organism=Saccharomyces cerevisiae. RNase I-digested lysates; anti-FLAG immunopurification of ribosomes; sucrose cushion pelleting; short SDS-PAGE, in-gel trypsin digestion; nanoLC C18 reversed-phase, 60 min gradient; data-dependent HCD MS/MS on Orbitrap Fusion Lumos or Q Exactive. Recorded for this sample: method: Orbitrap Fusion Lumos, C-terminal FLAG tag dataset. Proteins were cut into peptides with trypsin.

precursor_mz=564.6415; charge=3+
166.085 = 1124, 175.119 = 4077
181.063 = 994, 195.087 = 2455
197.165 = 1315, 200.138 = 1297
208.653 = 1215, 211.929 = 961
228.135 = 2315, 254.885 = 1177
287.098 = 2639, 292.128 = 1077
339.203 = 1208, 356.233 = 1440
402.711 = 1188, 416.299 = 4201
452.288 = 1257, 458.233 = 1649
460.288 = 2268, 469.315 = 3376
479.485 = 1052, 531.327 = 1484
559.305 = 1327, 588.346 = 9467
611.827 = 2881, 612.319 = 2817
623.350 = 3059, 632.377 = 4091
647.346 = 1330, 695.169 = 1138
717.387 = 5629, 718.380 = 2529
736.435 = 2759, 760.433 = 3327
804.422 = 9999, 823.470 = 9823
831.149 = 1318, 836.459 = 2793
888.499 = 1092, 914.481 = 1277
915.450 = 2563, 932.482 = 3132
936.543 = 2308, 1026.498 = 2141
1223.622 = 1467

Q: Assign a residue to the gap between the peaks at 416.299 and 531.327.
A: The gap is 115.028, which matches aspartate (D), residue mass 115.027.

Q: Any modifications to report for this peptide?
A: None to report.

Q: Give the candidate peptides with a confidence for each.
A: KLNIYQQSEGDLKR
Match probability: 0.99

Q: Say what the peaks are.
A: y1 at 175.119; y3 at 416.299; y3 2+ at 208.653; y4 at 531.327; y5 at 588.346; y6 at 717.387; y7 at 804.422; y7 2+ at 402.711; y8 at 932.482; y10 at 1223.622; b3 at 356.233; b4 at 469.315; b5 at 632.377; b6 at 760.433; b7 at 888.499; y3-NH3 2+ at 200.138; y8-H2O at 914.481; y8-NH3 at 915.450; y8-NH3 2+ at 458.233; b3-NH3 at 339.203; b4-NH3 at 452.288; internal-LN at 228.135; internal-YQ at 292.128

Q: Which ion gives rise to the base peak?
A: Ion y7 is the peak at m/z 804.422: the last 7 residues (SEGDLKR), charge 1+.